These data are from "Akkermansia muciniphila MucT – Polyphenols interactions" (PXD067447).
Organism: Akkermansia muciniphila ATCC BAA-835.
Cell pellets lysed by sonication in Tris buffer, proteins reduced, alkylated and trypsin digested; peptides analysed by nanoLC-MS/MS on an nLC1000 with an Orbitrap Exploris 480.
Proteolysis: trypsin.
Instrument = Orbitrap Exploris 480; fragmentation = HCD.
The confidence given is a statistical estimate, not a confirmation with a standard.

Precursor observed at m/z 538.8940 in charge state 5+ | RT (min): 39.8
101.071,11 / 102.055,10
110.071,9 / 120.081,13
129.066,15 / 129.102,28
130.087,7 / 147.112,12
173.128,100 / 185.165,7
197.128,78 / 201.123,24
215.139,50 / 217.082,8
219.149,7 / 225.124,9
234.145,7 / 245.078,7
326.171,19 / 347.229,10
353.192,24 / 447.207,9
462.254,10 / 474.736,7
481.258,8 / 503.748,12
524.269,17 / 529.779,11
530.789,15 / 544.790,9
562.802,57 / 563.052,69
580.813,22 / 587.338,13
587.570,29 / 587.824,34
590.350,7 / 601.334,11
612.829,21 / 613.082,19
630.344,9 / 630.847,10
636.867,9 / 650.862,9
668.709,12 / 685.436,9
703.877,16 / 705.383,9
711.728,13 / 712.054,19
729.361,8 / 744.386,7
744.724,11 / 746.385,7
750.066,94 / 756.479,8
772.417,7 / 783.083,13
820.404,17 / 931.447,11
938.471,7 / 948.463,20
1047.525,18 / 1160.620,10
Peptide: EITVDEEARKIFVIVQDDKDLSK
Match confidence: very strong, 99%
Modified residues: none
Molecular formula: C118H196N30O41
Calculated mass: 2689.4174 Da
Error: +6.0 ppm
Share of listed intensity explained: 43%
Cleavages seen: 16 of 22
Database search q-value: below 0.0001
Protein: Transcription termination/antitermination protein NusA (nusA, B2UQQ4)
Protein's organism: Akkermansia muciniphila
Labelled peaks:
y(19)+++: 750.066
a(2)+: 215.139
y(1)-H2O+: 129.102
y(6)++: 353.192
y(10)++: 580.813
y(8)+: 948.463
b(3)-H2O+: 326.171
y(9)+: 1047.525
y(9)++: 524.269
y(7)+: 820.404
y(12)++: 703.877
y(18)+++: 711.728
y(20)+++: 783.083
immonium F: 120.081
y(17)+++: 668.709
y(1)+: 147.112
immonium Q: 101.071
y(8)-NH3+: 931.447
y(11)++ 13C: 630.847
a(1)+: 102.055
y(10)+: 1160.620
y(3)+: 347.229
y(4)+: 462.254
b(2)-H2O+: 225.124
y(11)++: 630.344
y(6)+: 705.383
y(1)-NH3+: 130.087
y(8)++: 474.736
y(5)+: 590.350
y(2)+: 234.145